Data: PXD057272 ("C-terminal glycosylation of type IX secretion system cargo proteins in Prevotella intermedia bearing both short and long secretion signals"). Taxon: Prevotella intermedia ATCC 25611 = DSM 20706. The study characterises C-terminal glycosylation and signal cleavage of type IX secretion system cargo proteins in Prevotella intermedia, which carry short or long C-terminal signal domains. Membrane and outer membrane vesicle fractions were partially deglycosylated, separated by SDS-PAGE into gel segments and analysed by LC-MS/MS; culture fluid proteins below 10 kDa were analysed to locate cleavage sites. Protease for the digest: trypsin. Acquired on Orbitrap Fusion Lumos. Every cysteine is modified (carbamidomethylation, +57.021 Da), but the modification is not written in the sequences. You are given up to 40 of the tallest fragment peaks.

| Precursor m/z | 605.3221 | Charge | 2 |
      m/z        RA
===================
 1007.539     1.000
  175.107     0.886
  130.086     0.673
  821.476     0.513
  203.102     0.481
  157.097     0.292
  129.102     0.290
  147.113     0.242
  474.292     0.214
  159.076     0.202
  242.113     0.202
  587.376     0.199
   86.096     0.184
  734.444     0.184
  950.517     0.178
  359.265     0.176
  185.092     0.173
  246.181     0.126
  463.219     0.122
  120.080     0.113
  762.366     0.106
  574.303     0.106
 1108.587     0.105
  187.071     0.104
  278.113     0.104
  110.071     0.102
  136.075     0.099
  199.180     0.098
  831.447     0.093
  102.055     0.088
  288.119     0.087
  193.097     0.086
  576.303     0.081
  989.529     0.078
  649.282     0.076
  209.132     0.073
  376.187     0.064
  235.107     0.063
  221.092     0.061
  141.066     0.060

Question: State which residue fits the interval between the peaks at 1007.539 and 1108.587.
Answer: The spacing of 101.048 matches threonine (T), whose residue mass is 101.048.

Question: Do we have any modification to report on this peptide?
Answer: No modification to report.

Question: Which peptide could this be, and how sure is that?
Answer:
- TTGESFLDLVK - 99%

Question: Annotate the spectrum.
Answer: {"y(1)": 147.11, "y(2)": 246.18, "y(3)": 359.27, "y(4)": 474.29, "y(5)": 587.38, "y(6)": 734.44, "y(7)": 821.48, "y(8)": 950.52, "y(9)": 1007.54, "y(10)": 1108.59, "b(2)": 203.10, "y(1)-H2O": 129.10, "y(1)-NH3": 130.09, "y(9)-H2O": 989.53, "b(2)-H2O": 185.09, "b(3)-H2O": 242.11, "a(2)": 175.11, "internal TG-H2O": 141.07, "internal TG": 159.08, "internal GE": 187.07, "internal SF": 235.11, "internal TGE": 288.12, "internal FLD": 376.19, "internal SFLD": 463.22, "imm L/I": 86.10, "imm E": 102.06, "imm F": 120.08}

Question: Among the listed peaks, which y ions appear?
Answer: y1, y2, y3, y4, y5, y6, y7, y8, y9 and y10.

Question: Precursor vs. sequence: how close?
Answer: Error in ppm: +0.6 (calculated m/z 605.3217).

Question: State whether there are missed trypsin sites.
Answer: None were missed.

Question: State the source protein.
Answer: tRNA-t(6)A37 methylthiotransferase (PI172_1356, A0AAD1BI80), residues 239 to 249; it is shared, with other genes numbering 12.